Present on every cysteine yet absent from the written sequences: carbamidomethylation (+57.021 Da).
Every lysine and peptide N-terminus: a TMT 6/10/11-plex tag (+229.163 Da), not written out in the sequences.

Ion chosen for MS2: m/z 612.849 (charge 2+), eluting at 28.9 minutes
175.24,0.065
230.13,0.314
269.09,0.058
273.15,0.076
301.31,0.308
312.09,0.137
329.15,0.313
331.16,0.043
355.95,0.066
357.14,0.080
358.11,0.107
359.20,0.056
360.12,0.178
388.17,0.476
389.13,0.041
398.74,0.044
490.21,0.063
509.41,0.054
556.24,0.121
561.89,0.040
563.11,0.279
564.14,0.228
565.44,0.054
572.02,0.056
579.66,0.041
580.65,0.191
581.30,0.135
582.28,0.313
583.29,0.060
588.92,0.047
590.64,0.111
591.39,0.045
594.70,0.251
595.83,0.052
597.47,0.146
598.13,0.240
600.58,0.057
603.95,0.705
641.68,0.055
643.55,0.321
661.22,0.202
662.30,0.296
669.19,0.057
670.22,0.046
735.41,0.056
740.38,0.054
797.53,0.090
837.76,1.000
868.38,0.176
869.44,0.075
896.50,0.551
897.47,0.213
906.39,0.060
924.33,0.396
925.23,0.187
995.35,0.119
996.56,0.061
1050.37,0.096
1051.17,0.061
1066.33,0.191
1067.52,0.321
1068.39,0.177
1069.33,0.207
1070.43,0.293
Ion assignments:
y1+	175.24
a1+	273.15
b1+	301.31
y3-NH3+	312.09
y3+	329.15
a2+	360.12
b2+	388.17
b2+ isotope	389.13
b4+	556.24
y6+	582.28
y6+ isotope	583.29
parent-H2O++	603.95
b5+	643.55
b7+	797.53
y9+	837.76
b8+	896.50
b8+ isotope	897.47
y10-H2O+	906.39
y10+	924.33
y10+ isotope	925.23
b10+	1050.37
b10+ isotope	1051.17
Proposed peptides:
1. ASPASPGVPGR | 99%
Modifications: only the fixed ones | Elemental formula: C50[13C]4H90N15[15N]O16 | Calculated mass: 1223.6825 Da | Intensity explained: 52% | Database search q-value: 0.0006 | From protein: Voltage-dependent T-type calcium channel subunit alpha-1H (Cacna1h, O88427) | Stretches of unproven order: P3-A4, P6-G7, P9-G10

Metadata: The study covers Homo sapiens and Mus musculus. enzyme=trypsin. Note that fragmentation was by CID. Fragments were measured at unit resolution, so match them within 0.5 m/z.